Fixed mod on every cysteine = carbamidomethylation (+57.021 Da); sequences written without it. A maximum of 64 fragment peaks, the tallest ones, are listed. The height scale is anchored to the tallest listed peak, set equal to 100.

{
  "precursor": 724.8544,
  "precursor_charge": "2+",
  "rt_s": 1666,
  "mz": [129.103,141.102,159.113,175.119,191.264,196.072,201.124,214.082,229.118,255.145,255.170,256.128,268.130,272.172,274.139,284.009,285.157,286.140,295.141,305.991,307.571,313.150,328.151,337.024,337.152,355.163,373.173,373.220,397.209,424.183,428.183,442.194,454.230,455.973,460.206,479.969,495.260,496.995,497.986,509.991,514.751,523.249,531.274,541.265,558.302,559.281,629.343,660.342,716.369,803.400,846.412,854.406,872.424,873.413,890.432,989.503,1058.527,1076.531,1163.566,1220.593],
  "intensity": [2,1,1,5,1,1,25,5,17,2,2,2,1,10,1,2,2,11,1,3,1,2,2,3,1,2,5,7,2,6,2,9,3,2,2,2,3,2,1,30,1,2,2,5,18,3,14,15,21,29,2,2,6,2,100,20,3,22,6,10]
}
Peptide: DLGSSVSSSAGQTPR - near certain, 99%
Modified residues: none
Calculated monoisotopic mass: 1447.6903 Da
Bonds covered: 12 of 14
Protein match: Rab11 family-interacting protein 4 (RAB11FIP4, Q86YS3)
Position in protein: 245-259
Organism: Homo sapiens
Precursor neutral mass: 1447.694 Da
Order taken from the database: D1-L2, G11-Q12
Fragment ions: 175.119 = y1, 201.124 = a2, 229.118 = b2, 255.145 = y2-NH3, 256.128 = int SSV-H2O, 268.130 = b3-H2O, 272.172 = y2, 274.139 = int SSV, 286.140 = b3, 355.163 = b4-H2O, 373.173 = b4, 373.220 = y3, 442.194 = b5-H2O, 460.206 = b5, 495.260 = y10^2, 531.274 = a6, 541.265 = b6-H2O, 558.302 = y5, 559.281 = b6, 629.343 = y6, 716.369 = y7, 803.400 = y8, 872.424 = y9-H2O, 873.413 = y9-NH3, 890.432 = y9, 989.503 = y10, 1058.527 = y11-H2O, 1076.531 = y11, 1163.566 = y12, 1220.593 = y13

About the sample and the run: The sample analysed here came from Homo sapiens. Peptides were fragmented with HCD.